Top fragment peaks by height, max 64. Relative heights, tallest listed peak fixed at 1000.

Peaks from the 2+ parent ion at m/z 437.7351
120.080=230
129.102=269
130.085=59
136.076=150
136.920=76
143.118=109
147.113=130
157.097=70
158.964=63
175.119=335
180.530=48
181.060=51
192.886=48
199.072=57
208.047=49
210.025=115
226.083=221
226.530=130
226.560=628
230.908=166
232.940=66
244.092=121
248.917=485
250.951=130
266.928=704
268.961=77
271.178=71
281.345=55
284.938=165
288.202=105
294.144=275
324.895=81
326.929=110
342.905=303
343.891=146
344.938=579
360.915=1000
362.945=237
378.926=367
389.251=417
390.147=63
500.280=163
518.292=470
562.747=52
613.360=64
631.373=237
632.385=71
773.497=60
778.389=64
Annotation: 175.12 = y1 | 288.20 = y2 | 389.25 = y3 | 518.29 = y4 | 631.37 = y5 | 244.09 = b2 | 271.18 = y2-NH3 | 500.28 = y4-H2O | 613.36 = y5-H2O | 226.08 = b2-H2O
Peptide call: ENLETLR (prob. 0.99)
Chemical formula: C36H63N11O14
Matched intensity: 23%
Bond coverage: 5 of 6
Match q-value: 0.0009
From protein: C-1-tetrahydrofolate synthase, cytoplasmic (FOMPIDRAFT_1126251, S8DZW3)
Position in protein: 737-743
Observed mass: 873.456 Da

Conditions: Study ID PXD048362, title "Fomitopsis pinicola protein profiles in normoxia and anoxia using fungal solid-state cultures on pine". Sample: Fomitopsis pinicola. Enzymatic digestion was performed using trypsin. Recorded on Orbitrap Exploris 480.